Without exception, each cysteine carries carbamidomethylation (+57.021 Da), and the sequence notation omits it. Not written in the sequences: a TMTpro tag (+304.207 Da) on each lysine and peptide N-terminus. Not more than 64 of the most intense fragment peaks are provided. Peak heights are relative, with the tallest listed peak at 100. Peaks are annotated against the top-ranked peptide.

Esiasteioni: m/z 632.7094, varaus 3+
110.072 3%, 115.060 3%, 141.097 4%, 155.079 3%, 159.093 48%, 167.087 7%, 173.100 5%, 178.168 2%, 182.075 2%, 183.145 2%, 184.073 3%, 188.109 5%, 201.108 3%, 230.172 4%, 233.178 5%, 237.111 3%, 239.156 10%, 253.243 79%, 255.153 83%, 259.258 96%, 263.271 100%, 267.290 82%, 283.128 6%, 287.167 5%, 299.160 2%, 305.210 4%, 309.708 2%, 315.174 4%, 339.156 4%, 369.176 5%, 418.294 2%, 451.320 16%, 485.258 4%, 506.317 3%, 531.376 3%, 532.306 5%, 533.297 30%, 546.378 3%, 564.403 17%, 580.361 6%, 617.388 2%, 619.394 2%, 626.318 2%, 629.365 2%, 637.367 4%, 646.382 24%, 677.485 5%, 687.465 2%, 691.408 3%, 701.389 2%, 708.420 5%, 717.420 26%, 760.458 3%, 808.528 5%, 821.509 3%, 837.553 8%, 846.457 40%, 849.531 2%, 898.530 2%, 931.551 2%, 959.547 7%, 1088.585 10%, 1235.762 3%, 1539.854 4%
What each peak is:
- 846.457: b5
- 533.297: b2
- 717.420: b4
- 646.382: b3
- 564.403: y2
- 451.320: y1
- 1088.585: b7
- 959.547: b6
- 808.528: y4
- 677.485: y3
- 931.551: a6
Putative peptide: NNLAELEMLIK (confidence 0.99)
Modifications: only the fixed ones; Chemical formula: C72[13C]14H148N16[15N]4O24S; Calculated monoisotopic mass: 1895.1047 Da; Precursor error: +0.9 ppm; Share of listed intensity explained: 21%; Neutral mass: 1895.106 Da; Residues whose order the peaks leave open: N1-N2

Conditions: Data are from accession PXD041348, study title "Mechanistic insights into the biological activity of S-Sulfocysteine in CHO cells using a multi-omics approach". The sample was obtained from Cricetulus griseus. The sample: run type: fraction series; strain: CHO-K1 GS; material: cells; extract: tryptic peptides, high pH reversed-phase fraction; fraction: fraction 3. Digestion was done with trypsin. Source instrument: timsTOF Pro.